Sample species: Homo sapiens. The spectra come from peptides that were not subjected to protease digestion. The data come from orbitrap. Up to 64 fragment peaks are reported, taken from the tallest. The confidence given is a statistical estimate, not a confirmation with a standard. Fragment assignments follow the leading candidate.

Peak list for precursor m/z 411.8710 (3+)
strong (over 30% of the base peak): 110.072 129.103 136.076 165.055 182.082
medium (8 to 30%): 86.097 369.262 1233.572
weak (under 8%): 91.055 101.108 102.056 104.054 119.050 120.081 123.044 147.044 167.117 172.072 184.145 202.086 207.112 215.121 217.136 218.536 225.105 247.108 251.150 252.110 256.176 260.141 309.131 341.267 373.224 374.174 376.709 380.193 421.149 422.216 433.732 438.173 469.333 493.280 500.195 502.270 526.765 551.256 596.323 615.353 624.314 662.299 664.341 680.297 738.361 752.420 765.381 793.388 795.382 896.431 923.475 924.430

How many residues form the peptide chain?
It contains 10 residues.

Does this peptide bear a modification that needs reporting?
No, none to report.

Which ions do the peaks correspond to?
136.08: Imm-Y
182.08: y1
110.07: Imm-H
86.10: Imm-L/I
923.48: b8
102.06: Imm-E
252.11: internal-HN
615.35: b5
438.17: internal-HNGE
251.15: internal-LH
752.42: b6
104.05: Imm-M
433.73: b7^2+
101.11: a1
172.07: internal-NG
373.22: b3
376.71: b6^2+
374.17: internal-MIE
260.14: b2
502.27: b4
380.19: internal-ELH
422.22: internal-LHNG
309.13: internal-HNG
526.77: b9^2+
493.28: internal-IELH

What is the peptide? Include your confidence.
KMIELHNGEY
Confidence: high

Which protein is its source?
Cathepsin L2 (CTSV, O60911), residues 57 to 66.

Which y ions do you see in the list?
y1.

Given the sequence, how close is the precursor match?
By calculation the m/z is 411.8693, which means an error of +4.2 ppm.